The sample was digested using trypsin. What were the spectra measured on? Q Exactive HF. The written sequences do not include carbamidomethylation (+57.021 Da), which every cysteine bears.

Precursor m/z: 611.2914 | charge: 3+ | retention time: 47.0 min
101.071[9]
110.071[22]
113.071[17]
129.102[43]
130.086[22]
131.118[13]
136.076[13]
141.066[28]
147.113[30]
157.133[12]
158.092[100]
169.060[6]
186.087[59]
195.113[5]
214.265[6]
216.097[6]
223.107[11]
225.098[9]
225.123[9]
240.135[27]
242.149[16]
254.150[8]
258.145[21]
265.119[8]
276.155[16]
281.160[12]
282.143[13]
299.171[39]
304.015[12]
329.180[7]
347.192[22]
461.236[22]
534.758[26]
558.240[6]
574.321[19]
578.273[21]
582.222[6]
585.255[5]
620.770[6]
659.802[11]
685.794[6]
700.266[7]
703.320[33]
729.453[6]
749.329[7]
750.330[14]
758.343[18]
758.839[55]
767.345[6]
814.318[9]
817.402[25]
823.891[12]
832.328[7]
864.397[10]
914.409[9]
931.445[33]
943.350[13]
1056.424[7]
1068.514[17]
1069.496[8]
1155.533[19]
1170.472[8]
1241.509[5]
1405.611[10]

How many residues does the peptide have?
Number of residues: 16.

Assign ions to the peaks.
- 147.11: y1 +K
- 276.16: y2 +E
- 347.19: y3 +A
- 461.24: y4 +N
- 574.32: y5 +L
- 817.40: y7 +NE
- 931.45: y8 +N
- 1068.51: y9 +H
- 534.76: y9^2+
- 1155.53: y10 +S
- 578.27: y10^2+
- 659.80: y11^2+ +Y
- 703.32: y12^2+ +S
- 767.35: y13^2+ +Q
- 823.89: y14^2+ +L
- 186.09: b2 +NA
- 299.17: b3 +L
- 129.10: y1-H2O
- 130.09: y1-NH3
- 258.15: y2-H2O
- 329.18: y3-H2O
- 758.34: y13-H2O^2+
- 758.84: y13-NH3^2+
- 169.06: b2-NH3
- 281.16: b3-H2O
- 282.14: b3-NH3
- 1241.51: b11-NH3
- 620.77: b11-H2O^2+
- 158.09: a2
- 216.10: internal-QS
- 225.10: internal-SH
- 242.15: internal-LQ
- 101.07: imm(Q)
- 110.07: imm(H)
- 136.08: imm(Y)

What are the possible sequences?
NALQSYSHNNELNAEK [99%]